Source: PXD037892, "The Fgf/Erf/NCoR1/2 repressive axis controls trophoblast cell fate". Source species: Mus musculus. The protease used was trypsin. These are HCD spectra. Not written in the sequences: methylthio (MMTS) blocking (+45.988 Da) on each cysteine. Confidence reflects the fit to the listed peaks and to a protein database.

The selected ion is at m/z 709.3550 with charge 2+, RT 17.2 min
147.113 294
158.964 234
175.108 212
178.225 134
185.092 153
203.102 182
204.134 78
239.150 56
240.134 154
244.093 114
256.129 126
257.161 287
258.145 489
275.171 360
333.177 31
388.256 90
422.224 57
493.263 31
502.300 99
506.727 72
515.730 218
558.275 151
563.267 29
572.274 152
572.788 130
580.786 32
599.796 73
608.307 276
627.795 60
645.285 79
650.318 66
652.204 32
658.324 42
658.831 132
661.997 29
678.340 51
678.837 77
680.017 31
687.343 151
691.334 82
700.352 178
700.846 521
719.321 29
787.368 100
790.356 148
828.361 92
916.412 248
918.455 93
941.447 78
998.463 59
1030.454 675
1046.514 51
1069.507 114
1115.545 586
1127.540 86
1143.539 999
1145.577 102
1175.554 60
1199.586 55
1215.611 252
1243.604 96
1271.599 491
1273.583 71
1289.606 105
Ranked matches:
* TTAGGNREENIQK (almost certain)
Molecular formula: C56H96N20O23; Mass error: -0.2 ppm; Backbone bonds with an ion: 9 of 12; Protein: ATPase family AAA domain-containing protein 5 (Atad5, Q4QY64); Taxon: Mus musculus; Precursor neutral mass: 1416.695 Da; Order not shown by the fragments: G4-R7
Matched peaks:
147.113 → y1
275.171 → y2
388.256 → y3
502.300 → y4
572.788 → y10²⁺
1215.611 → y11
608.307 → y11²⁺
658.831 → y12²⁺
203.102 → b2
658.324 → b7
787.368 → b8
916.412 → b9
1030.454 → b10
515.730 → b10²⁺
1143.539 → b11
572.274 → b11²⁺
1271.599 → b12
257.161 → y2-H2O
258.145 → y2-NH3
1127.540 → y10-NH3
599.796 → y11-NH3²⁺
650.318 → y12-NH3²⁺
185.092 → b2-H2O
256.129 → b3-H2O
506.727 → b10-H2O²⁺
563.267 → b11-H2O²⁺
627.795 → b12-NH3²⁺
175.108 → a2
1115.545 → a11
1243.604 → a12
700.352 → p-H2O²⁺
700.846 → p-NH3²⁺
244.093 → EN internal